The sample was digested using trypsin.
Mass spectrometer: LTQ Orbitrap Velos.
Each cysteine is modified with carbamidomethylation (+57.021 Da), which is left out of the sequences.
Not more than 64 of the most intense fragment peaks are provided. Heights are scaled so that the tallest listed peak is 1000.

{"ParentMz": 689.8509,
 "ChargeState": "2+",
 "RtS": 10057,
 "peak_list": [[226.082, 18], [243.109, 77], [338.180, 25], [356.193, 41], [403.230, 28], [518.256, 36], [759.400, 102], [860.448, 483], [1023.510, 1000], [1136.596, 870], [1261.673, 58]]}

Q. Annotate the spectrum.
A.
403.230 y3 +VER
518.256 y4 +D
759.400 y6 +QL
860.448 y7 +T
1023.510 y8 +Y
1136.596 y9 +L
243.109 b2 +NQ
356.193 b3 +L
226.082 b2-NH3
338.180 b3-H2O

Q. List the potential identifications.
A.
1. NQLYTQLDVER (high, 99%)

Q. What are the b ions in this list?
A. b2 and b3.

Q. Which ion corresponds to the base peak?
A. What appears at m/z 1023.510 is y8, namely the last 8 residues (YTQLDVER), charge 1+.

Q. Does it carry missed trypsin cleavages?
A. It has none.